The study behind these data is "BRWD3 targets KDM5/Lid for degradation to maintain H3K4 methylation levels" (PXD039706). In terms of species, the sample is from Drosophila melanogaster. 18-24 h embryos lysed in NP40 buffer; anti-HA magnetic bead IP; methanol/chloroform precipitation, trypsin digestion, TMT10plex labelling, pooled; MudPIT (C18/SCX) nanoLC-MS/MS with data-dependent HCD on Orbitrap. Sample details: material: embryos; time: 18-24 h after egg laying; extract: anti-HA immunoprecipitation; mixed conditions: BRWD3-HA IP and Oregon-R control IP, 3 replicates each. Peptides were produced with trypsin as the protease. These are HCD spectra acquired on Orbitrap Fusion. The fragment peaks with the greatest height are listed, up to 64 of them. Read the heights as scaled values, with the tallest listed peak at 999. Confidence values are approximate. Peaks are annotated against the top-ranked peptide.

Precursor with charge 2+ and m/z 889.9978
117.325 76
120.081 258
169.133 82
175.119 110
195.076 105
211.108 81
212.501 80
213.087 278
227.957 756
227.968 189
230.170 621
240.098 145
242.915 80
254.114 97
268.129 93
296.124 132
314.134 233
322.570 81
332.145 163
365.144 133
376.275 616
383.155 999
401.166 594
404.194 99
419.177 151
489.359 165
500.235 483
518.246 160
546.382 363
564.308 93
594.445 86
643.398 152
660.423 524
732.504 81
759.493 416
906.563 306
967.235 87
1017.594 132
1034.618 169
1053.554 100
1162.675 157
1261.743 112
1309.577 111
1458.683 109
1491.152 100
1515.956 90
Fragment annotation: 376.28: y1 +K(tmt), 489.36: y2 +L, 546.38: y3 +G, 660.42: y4 +N, 759.49: y5 +V, 906.56: y6 +F, 1034.62: y7 +Q, 1162.68: y8 +Q, 1261.74: y9 +V, 332.15: b3 +(ac)-STT, 419.18: b4 +S, 518.25: b5 +V, 643.40: y4-NH3, 1017.59: y7-NH3, 213.09: b2-H2O, 314.13: b3-H2O, 401.17: b4-H2O, 500.24: b5-H2O, 404.19: int(QQF), 120.08: imm F, 230.17: cleaved tag
ID: (ac)-STTSVVQQFVNGLK(tmt)
Probability: 99%
Alternatives: none close
Mods: acetylation on the N-terminus and a TMT 6/10/11-plex tag on K14; Error: +1.9 ppm; Matched intensity: 60%; Backbone bonds with an ion: 11 of 13; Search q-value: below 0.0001; Residues whose order the peaks leave open: S1-T3